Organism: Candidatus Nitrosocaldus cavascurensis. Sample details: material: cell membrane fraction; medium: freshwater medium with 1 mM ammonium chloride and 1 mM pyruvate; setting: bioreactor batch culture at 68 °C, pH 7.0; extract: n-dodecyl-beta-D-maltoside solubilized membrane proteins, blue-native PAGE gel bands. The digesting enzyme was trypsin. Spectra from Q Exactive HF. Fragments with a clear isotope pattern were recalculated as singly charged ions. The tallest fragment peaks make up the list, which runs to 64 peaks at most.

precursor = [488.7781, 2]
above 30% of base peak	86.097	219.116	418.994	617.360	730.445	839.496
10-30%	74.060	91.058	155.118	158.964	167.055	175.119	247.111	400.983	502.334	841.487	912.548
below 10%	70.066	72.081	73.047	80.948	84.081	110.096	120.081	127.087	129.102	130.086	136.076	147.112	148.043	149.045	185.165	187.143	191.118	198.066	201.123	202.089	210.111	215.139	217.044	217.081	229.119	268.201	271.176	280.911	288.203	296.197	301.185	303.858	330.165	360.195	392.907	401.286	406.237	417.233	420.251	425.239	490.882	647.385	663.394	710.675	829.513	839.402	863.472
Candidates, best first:
* M[+15.9949]VIDTILR, 99%
Elemental formula: C42H77N11O13S
Error: -0.7 ppm
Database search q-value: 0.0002
From protein: 4Fe-4S ferredoxin iron-sulfur binding domain protein (NCAV_0348, A0A2K5APG8)
Residues the ladder does not order: none
Assigned peaks: 72.081: imm V; 74.060: imm T; 86.097: imm L/I; 175.119: y_1; 219.116: a_2; 247.111: b_2; 271.176: y_2-NH3; 288.203: y_2; 296.197: b_3-CH4SO; 330.165: int IDT; 360.195: b_3; 401.286: y_3; 502.334: y_4; 617.360: y_5; 730.445: y_6; 829.513: y_7